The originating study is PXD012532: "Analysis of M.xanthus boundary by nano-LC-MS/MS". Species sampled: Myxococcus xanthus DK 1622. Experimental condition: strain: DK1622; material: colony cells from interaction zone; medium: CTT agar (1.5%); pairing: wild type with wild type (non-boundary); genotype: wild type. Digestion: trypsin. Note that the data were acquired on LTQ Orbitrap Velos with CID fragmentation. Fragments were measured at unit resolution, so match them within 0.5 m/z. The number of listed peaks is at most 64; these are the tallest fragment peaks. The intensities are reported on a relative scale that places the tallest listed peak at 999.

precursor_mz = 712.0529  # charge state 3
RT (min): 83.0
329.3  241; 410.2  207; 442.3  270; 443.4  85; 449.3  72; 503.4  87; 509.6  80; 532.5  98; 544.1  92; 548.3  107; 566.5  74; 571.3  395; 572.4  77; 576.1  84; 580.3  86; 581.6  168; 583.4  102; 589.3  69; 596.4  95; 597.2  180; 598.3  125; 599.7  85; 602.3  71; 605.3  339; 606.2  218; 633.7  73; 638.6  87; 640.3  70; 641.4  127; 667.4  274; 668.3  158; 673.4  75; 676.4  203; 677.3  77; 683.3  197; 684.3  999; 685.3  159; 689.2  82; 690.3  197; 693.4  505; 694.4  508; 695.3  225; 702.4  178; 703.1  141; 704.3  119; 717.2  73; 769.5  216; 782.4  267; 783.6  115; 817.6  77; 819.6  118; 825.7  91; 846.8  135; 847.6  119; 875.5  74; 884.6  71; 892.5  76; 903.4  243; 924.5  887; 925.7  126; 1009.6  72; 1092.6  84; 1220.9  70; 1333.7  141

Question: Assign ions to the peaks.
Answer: 329.3 = y3 +PGR, 442.3 = y4 +L, 571.3 = y5 +E, 684.3 = y6 +I, 884.6 = y8 +TV, 769.5 = y15²⁺, 597.2 = b6, 924.5 = b9 +VEV, 1092.6 = b11 +PA, 676.4 = b14²⁺ +SAT, 782.4 = b16²⁺ +VI, 846.8 = b17²⁺ +E, 903.4 = b18²⁺ +L, 548.3 = y11-H2O²⁺, 667.4 = y6-NH3 or b14-H2O²⁺, 443.4 = y4 M+1, 572.4 = y5 M+1, 685.3 = y6 M+1, 925.7 = b9 M+1

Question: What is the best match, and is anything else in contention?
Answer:
* VGPVDEVEVPASATVIELPGR (firm, 99%)

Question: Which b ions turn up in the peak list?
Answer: b6, b9, b11, b14, b16, b17 and b18.

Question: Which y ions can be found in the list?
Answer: y3, y4, y5, y6, y8 and y15.